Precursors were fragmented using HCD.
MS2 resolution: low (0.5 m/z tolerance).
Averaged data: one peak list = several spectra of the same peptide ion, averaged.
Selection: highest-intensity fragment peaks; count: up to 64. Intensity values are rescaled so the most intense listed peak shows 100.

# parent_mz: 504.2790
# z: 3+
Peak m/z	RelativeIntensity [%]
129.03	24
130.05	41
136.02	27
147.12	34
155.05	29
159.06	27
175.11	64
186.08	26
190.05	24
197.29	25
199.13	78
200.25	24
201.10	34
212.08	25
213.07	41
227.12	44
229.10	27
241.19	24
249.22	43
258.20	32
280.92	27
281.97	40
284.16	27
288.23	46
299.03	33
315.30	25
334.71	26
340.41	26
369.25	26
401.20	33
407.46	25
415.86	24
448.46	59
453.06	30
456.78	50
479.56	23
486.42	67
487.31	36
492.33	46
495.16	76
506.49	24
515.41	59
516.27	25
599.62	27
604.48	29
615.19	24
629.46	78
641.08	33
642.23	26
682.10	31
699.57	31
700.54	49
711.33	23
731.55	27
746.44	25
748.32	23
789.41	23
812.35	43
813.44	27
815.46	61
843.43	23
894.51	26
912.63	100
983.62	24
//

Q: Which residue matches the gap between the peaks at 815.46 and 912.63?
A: Gap: 97.17 | Match: proline (P) | Residue mass: 97.05

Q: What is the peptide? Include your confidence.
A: LIAETAPDANNLLR 0.99

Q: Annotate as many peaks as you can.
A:
y1 175.11
a2 199.13
b2 227.12
y2 288.23
y5^2 315.30
y3 401.20
y8^2 456.78
y9^2 492.33
y4 515.41
y4 isotope 516.27
y5 629.46
y13^2 699.57
y6 700.54
y7 815.46
y8 912.63
y9 983.62

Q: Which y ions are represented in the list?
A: y1, y2, y3, y4, y5, y6, y7, y8, y9 and y13.

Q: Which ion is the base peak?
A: You are looking at y8 at m/z 912.63, which corresponds to the last 8 residues (PDANNLLR), charge 1+.